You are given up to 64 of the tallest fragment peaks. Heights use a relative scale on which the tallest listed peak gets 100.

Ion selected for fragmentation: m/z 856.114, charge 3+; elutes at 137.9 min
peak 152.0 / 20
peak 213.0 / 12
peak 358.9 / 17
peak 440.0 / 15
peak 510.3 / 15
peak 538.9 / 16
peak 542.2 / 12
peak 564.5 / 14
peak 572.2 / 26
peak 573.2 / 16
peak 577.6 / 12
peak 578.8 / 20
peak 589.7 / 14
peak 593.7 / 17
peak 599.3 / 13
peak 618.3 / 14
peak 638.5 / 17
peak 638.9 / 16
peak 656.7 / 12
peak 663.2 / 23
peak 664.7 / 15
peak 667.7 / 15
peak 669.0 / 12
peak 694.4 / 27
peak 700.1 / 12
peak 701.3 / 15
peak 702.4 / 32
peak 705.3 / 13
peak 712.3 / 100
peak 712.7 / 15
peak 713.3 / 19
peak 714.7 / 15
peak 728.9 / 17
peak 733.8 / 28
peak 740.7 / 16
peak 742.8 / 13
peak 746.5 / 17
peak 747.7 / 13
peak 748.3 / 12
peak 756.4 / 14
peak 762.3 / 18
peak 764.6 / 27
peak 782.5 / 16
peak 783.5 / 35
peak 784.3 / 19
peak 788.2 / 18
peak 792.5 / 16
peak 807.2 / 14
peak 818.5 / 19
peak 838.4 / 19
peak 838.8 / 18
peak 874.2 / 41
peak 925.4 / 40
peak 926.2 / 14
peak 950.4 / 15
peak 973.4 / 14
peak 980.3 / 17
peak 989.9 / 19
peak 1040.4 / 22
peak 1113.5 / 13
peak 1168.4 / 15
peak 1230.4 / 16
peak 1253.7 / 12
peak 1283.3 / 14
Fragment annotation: y7 at 712.3, y8 +A at 783.5, y10 +AA at 925.4, y11 +D at 1040.4, y12 +Q at 1168.4, b7 at 572.2, b14++ at 664.7, b15++ +A at 700.1, y7-H2O at 694.4, b8-H2O at 701.3, y8 iso1 at 784.3, y10 iso1 at 926.2
Likeliest peptide: EAAASAAFVPLIADAQDAAAPAQAVAR
Estimated confidence: 0.90
Modifications: none | Theoretical neutral mass: 2565.3187 Da | Matched intensity: 28% | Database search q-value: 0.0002 | Protein: 6-phosphogluconolactonase (pgl, Q0JY27) | Taxon: Cupriavidus necator | Precursor neutral mass: 2565.320 Da | Order taken from the database: E1-A7, F8-D14, P21-R27

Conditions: Organism(s): Cupriavidus necator H16. Cell lysis and trypsin digestion by pressure cycling; nanoLC 240 min on Ultimate 3000 with Orbitrap Fusion Lumos, data-dependent OT-IT acquisition; label-free quantification in Proteome Discoverer. Experimental condition: strain: H16 (ATCC 17699); material: cell pellet; medium: defined minimal medium DSM 55 modified. The proteins were cleaved with trypsin. Data were collected on Orbitrap Fusion Lumos. Expect fragment mass errors of up to 0.5 m/z.